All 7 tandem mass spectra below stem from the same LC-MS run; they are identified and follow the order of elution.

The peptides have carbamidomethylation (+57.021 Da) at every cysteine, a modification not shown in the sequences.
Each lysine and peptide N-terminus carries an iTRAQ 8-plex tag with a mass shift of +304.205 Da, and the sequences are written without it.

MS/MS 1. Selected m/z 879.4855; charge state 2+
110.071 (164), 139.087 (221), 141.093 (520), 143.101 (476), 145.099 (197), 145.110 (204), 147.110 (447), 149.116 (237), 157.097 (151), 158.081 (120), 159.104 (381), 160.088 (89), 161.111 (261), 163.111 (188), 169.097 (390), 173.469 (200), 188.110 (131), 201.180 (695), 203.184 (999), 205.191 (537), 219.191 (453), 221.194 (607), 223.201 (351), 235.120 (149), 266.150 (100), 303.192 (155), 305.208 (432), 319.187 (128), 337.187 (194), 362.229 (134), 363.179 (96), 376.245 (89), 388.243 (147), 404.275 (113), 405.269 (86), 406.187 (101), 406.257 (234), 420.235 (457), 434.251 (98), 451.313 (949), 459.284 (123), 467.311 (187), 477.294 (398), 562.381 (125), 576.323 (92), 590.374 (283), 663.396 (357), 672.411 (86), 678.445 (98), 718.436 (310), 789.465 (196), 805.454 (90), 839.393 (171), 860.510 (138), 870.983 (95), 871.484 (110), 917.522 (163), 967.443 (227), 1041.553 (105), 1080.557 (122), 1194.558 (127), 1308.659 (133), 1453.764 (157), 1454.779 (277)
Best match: DSCTAQLNIK (confidence 90%)
Mods: only the fixed ones
Elemental formula: C60[13C]14H128N20[15N]2O24S
Peak annotations:
110.071 164 ?
139.087 221 ?
141.093 520 ?
143.101 476 ?
145.099 197 ?
145.110 204 ?
147.110 447 ?
149.116 237 ?
157.097 151 ?
158.081 120 ?
159.104 381 ?
160.088 89 ?
161.111 261 ?
163.111 188 ?
169.097 390 ?
173.469 200 ?
188.110 131 ?
201.180 695 ?
203.184 999 ?
205.191 537 ?
219.191 453 ?
221.194 607 ?
223.201 351 ?
235.120 149 ?
266.150 100 ?
303.192 155 ?
305.208 432 ?
319.187 128 ?
337.187 194 ?
362.229 134 ?
363.179 96 ?
376.245 89 ?
388.243 147 ?
404.275 113 ?
405.269 86 ?
406.187 101 ?
406.257 234 ?
420.235 457 b1
434.251 98 ?
451.313 949 y1
459.284 123 ?
467.311 187 ?
477.294 398 ?
562.381 125 ?
576.323 92 ?
590.374 283 ?
663.396 357 ?
672.411 86 ?
678.445 98 y3
718.436 310 ?
789.465 196 ?
805.454 90 ?
839.393 171 b5
860.510 138 ?
870.983 95 prec-NH3(2+)
871.484 110 prec-NH3(2+) iso1
917.522 163 ?
967.443 227 b6
1041.553 105 ?
1080.557 122 ?
1194.558 127 b8
1308.659 133 ?
1453.764 157 ?
1454.779 277 ?

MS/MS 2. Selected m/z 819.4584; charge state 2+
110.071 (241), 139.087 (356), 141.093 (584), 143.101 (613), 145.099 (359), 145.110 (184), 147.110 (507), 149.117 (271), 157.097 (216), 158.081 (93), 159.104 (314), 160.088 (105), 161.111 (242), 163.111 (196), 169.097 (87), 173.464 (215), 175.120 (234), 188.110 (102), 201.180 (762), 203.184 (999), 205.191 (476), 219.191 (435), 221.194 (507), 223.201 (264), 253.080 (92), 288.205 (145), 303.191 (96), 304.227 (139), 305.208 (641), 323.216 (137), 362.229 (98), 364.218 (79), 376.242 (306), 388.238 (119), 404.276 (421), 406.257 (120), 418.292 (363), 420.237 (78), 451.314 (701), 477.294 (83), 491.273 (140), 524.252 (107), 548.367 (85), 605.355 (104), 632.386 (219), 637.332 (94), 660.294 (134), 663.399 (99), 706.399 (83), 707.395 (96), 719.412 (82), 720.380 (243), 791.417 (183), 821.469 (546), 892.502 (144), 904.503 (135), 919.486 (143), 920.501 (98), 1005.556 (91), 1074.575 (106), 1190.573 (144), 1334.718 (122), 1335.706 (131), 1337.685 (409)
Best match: VLDSPGPCGK (confidence 90%)
Mods: only the fixed ones
Elemental formula: C57[13C]14H120N18[15N]2O21S
Peak annotations:
110.071 241 ?
139.087 356 ?
141.093 584 ?
143.101 613 ?
145.099 359 ?
145.110 184 ?
147.110 507 ?
149.117 271 ?
157.097 216 ?
158.081 93 ?
159.104 314 ?
160.088 105 ?
161.111 242 ?
163.111 196 ?
169.097 87 ?
173.464 215 ?
175.120 234 ?
188.110 102 ?
201.180 762 ?
203.184 999 ?
205.191 476 ?
219.191 435 ?
221.194 507 ?
223.201 264 ?
253.080 92 ?
288.205 145 ?
303.191 96 ?
304.227 139 ?
305.208 641 tag ion
323.216 137 ?
362.229 98 ?
364.218 79 ?
376.242 306 ?
388.238 119 ?
404.276 421 b1
406.257 120 ?
418.292 363 ?
420.237 78 ?
451.314 701 y1
477.294 83 ?
491.273 140 ?
524.252 107 ?
548.367 85 ?
605.355 104 ?
632.386 219 b3
637.332 94 ?
660.294 134 ?
663.399 99 ?
706.399 83 ?
707.395 96 ?
719.412 82 b4
720.380 243 ?
791.417 183 ?
821.469 546 ?
892.502 144 ?
904.503 135 ?
919.486 143 y6
920.501 98 ?
1005.556 91 ?
1074.575 106 ?
1190.573 144 ?
1334.718 122 ?
1335.706 131 ?
1337.685 409 ?

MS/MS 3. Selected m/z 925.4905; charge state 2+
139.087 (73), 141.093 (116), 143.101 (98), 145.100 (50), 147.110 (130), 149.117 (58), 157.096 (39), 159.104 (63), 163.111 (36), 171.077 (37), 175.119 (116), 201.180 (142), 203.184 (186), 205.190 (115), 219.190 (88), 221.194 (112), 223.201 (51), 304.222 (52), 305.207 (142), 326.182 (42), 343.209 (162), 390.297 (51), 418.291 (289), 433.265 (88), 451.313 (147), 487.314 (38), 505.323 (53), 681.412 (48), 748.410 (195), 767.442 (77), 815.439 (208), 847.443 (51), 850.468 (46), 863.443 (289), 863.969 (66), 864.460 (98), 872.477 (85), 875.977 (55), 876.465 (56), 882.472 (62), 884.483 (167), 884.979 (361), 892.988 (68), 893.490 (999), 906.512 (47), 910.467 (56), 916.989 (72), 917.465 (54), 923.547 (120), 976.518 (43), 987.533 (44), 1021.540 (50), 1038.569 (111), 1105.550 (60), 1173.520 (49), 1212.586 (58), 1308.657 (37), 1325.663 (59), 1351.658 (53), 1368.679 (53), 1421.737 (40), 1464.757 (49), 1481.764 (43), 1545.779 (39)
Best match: LSQDDLEM(ox)VRPAR (confidence 99%)
Mods: oxidation on M8
Elemental formula: C70[13C]7H132N23[15N]O26S
Peak annotations:
139.087 73 ?
141.093 116 ?
143.101 98 ?
145.100 50 ?
147.110 130 ?
149.117 58 ?
157.096 39 ?
159.104 63 ?
163.111 36 ?
171.077 37 ?
175.119 116 y1
201.180 142 ?
203.184 186 ?
205.190 115 ?
219.190 88 ?
221.194 112 ?
223.201 51 ?
304.222 52 ?
305.207 142 ?
326.182 42 y3-NH3
343.209 162 y3
390.297 51 a1
418.291 289 b1
433.265 88 ?
451.313 147 ?
487.314 38 b2-H2O
505.323 53 b2
681.412 48 y6-CH4SO
748.410 195 b4
767.442 77 ?
815.439 208 ?
847.443 51 ?
850.468 46 ?
863.443 289 b5
863.969 66 ?
864.460 98 ?
872.477 85 ?
875.977 55 ?
876.465 56 ?
882.472 62 ?
884.483 167 ?
884.979 361 ?
892.988 68 ?
893.490 999 prec-CH4SO(2+)
906.512 47 ?
910.467 56 ?
916.989 72 prec-NH3(2+)
917.465 54 ?
923.547 120 ?
976.518 43 b6
987.533 44 y8
1021.540 50 ?
1038.569 111 ?
1105.550 60 b7
1173.520 49 ?
1212.586 58 ?
1308.657 37 ?
1325.663 59 ?
1351.658 53 b9
1368.679 53 y12-CH4SO
1421.737 40 ?
1464.757 49 ?
1481.764 43 ?
1545.779 39 ?

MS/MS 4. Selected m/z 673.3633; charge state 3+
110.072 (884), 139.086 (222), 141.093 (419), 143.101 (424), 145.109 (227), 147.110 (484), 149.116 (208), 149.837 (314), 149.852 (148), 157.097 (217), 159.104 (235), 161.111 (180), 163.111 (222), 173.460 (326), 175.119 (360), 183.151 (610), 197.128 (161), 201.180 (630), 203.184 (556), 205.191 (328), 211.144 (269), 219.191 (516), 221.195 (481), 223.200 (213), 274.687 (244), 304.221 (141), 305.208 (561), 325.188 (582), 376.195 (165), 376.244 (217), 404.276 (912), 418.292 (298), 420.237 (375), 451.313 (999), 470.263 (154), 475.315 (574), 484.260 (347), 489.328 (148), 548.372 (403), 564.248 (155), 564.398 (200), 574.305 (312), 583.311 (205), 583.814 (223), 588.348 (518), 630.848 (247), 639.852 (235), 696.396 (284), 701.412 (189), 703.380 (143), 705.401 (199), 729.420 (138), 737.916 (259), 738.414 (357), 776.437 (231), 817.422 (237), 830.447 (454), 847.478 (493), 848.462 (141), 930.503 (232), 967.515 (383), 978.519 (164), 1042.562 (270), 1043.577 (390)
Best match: AITDAAMM(ox)AEELK (confidence 85%); alternatively anything else (confidence 15%)
Mods: oxidation on M8
Elemental formula: C72[13C]14H148N20[15N]2O28S2
Peak annotations:
110.072 884 ?
139.086 222 ?
141.093 419 ?
143.101 424 ?
145.109 227 ?
147.110 484 ?
149.116 208 ?
149.837 314 ?
149.852 148 ?
157.097 217 ?
159.104 235 ?
161.111 180 ?
163.111 222 ?
173.460 326 ?
175.119 360 ?
183.151 610 ?
197.128 161 ?
201.180 630 ?
203.184 556 ?
205.191 328 ?
211.144 269 ?
219.191 516 ?
221.195 481 ?
223.200 213 ?
274.687 244 ?
304.221 141 ?
305.208 561 tag ion
325.188 582 ?
376.195 165 ?
376.244 217 b1
404.276 912 ?
418.292 298 ?
420.237 375 ?
451.313 999 y1
470.263 154 ?
475.315 574 ?
484.260 347 ?
489.328 148 b2
548.372 403 ?
564.248 155 ?
564.398 200 y2
574.305 312 ?
583.311 205 ?
583.814 223 ?
588.348 518 ?
630.848 247 ?
639.852 235 ?
696.396 284 ?
701.412 189 ?
703.380 143 ?
705.401 199 b4
729.420 138 ?
737.916 259 ?
738.414 357 ?
776.437 231 b5
817.422 237 ?
830.447 454 ?
847.478 493 b6
848.462 141 ?
930.503 232 ?
967.515 383 ?
978.519 164 b7
1042.562 270 ?
1043.577 390 ?

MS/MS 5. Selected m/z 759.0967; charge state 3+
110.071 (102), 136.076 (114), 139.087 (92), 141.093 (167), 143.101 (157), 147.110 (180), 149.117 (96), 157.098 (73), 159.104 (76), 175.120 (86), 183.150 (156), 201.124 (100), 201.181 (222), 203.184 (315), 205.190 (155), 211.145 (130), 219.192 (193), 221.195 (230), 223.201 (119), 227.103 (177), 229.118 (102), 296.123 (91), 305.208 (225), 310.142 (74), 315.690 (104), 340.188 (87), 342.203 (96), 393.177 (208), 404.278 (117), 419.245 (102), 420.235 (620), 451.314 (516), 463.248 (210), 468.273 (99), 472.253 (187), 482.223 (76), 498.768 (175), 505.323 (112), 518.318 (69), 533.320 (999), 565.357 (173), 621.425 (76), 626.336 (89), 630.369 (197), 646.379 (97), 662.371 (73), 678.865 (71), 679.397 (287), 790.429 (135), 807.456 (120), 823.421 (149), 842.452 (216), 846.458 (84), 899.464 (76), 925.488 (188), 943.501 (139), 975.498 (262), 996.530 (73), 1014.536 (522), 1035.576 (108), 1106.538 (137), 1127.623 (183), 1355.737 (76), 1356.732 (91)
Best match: DLPPDTALLDLQNNK (confidence 99%)
Mods: only the fixed ones
Elemental formula: C86[13C]14H167N25[15N]2O32
Peak annotations:
110.071 102 ?
136.076 114 ?
139.087 92 ?
141.093 167 ?
143.101 157 ?
147.110 180 ?
149.117 96 ?
157.098 73 ?
159.104 76 ?
175.120 86 ?
183.150 156 LP-CO internal
201.124 100 ?
201.181 222 ?
203.184 315 ?
205.190 155 ?
211.145 130 LP internal
219.192 193 ?
221.195 230 ?
223.201 119 ?
227.103 177 ?
229.118 102 LD internal
296.123 91 ?
305.208 225 tag ion
310.142 74 ?
315.690 104 ?
340.188 87 ?
342.203 96 ?
393.177 208 ?
404.278 117 ?
419.245 102 ?
420.235 620 b1
451.314 516 y1
463.248 210 ?
468.273 99 ?
472.253 187 ?
482.223 76 PPDTA internal
498.768 175 ?
505.323 112 a2
518.318 69 ?
533.320 999 b2
565.357 173 y2
621.425 76 ?
626.336 89 ?
630.369 197 b3
646.379 97 ?
662.371 73 y3-NH3
678.865 71 ?
679.397 287 y3
790.429 135 y4-NH3
807.456 120 y4
823.421 149 ?
842.452 216 b5
846.458 84 ?
899.464 76 ?
925.488 188 b6-H2O
943.501 139 b6
975.498 262 ?
996.530 73 b7-H2O
1014.536 522 b7
1035.576 108 y6
1106.538 137 ?
1127.623 183 b8
1355.737 76 b10
1356.732 91 b10 iso1

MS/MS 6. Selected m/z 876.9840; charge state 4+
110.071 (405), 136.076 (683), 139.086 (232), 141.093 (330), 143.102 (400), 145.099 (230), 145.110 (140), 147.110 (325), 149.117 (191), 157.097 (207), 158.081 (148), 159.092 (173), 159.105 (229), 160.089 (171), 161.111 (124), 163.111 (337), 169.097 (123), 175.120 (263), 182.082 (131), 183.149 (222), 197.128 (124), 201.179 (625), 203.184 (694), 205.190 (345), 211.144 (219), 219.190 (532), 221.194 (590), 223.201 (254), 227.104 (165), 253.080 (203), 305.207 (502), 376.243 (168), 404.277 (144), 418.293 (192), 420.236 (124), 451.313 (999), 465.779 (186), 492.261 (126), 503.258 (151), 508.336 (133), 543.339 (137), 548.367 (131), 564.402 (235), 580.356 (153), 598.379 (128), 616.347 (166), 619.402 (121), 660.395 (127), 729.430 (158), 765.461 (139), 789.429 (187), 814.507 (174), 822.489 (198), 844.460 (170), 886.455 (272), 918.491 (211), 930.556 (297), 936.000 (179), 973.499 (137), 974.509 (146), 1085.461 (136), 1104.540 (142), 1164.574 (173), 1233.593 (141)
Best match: KKLETDISQMQGEMEDILQEAR (confidence 90%)
Mods: only the fixed ones
Elemental formula: C128[13C]21H254N39[15N]3O49S2
Peak annotations:
110.071 405 ?
136.076 683 ?
139.086 232 ?
141.093 330 ?
143.102 400 ?
145.099 230 ?
145.110 140 ?
147.110 325 ?
149.117 191 ?
157.097 207 ?
158.081 148 ?
159.092 173 ?
159.105 229 ?
160.089 171 ?
161.111 124 ?
163.111 337 ?
169.097 123 ?
175.120 263 y1
182.082 131 ?
183.149 222 ?
197.128 124 ?
201.179 625 ?
203.184 694 ?
205.190 345 ?
211.144 219 ?
219.190 532 ?
221.194 590 ?
223.201 254 ?
227.104 165 ?
253.080 203 ?
305.207 502 ?
376.243 168 ?
404.277 144 ?
418.293 192 ?
420.236 124 ?
451.313 999 ?
465.779 186 ?
492.261 126 ?
503.258 151 y4
508.336 133 ?
543.339 137 b6(3+)
548.367 131 ?
564.402 235 ?
580.356 153 ?
598.379 128 ?
616.347 166 y5
619.402 121 ?
660.395 127 ?
729.430 158 y6
765.461 139 ?
789.429 187 ?
814.507 174 b6(2+)
822.489 198 ?
844.460 170 y7
886.455 272 ?
918.491 211 ?
930.556 297 ?
936.000 179 ?
973.499 137 y8
974.509 146 y8 iso1
1085.461 136 ?
1104.540 142 y9
1164.574 173 ?
1233.593 141 y10

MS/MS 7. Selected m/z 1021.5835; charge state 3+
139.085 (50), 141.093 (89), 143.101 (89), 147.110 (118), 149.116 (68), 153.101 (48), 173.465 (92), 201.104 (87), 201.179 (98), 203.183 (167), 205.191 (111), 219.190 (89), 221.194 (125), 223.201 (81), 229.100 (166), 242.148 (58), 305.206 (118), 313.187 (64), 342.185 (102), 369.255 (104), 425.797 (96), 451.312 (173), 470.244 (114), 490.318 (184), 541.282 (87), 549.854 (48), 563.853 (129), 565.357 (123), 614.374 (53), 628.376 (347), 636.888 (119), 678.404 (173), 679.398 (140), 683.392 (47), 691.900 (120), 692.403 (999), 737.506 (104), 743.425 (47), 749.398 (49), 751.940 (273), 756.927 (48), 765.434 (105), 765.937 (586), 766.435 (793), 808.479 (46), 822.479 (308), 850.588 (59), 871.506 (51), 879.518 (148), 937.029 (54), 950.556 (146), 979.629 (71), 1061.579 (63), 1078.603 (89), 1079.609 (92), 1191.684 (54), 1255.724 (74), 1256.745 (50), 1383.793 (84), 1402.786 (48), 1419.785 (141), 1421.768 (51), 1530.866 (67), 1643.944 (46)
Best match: KIEFEQFLPMLQAISNNK (confidence 99%)
Mods: only the fixed ones
Elemental formula: C119[13C]21H228N33[15N]3O37S
Peak annotations:
139.085 50 ?
141.093 89 ?
143.101 89 ?
147.110 118 ?
149.116 68 ?
153.101 48 ?
173.465 92 ?
201.104 87 PM-CO internal
201.179 98 ?
203.183 167 ?
205.191 111 ?
219.190 89 ?
221.194 125 ?
223.201 81 ?
229.100 166 PM internal
242.148 58 LQ internal
305.206 118 ?
313.187 64 LQA internal
342.185 102 ?
369.255 104 b1(2+)
425.797 96 b2(2+)
451.312 173 y1
470.244 114 ?
490.318 184 b3(2+)
541.282 87 ?
549.854 48 ?
563.853 129 b4(2+)
565.357 123 y2
614.374 53 ?
628.376 347 b5(2+)
636.888 119 ?
678.404 173 ?
679.398 140 y3
683.392 47 b6-H2O(2+)
691.900 120 ?
692.403 999 b6(2+)
737.506 104 b1
743.425 47 ?
749.398 49 y4-NH3
751.940 273 ?
756.927 48 b7-H2O(2+)
765.434 105 ?
765.937 586 b7(2+)
766.435 793 y4
808.479 46 ?
822.479 308 b8(2+)
850.588 59 b2
871.506 51 ?
879.518 148 y5
937.029 54 ?
950.556 146 y6
979.629 71 b3
1061.579 63 y7-NH3
1078.603 89 y7
1079.609 92 y7 iso1
1191.684 54 y8
1255.724 74 b5
1256.745 50 ?
1383.793 84 b6
1402.786 48 ?
1419.785 141 y10
1421.768 51 ?
1530.866 67 b7
1643.944 46 b8

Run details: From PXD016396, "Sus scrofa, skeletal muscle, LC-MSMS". The origin of the sample is Sus scrofa domesticus. Recorded for this sample: run type: fraction series; strain: Duroc x Landrace x Large White crossbred; material: longissimus dorsi skeletal muscle; multiplexed diets: control (1.31% lysine), lysine deficiency (0.83% lysine), lysine rescue, pooled reference; fraction: 12. The proteins had been digested by trypsin. Acquired on Orbitrap Fusion with HCD.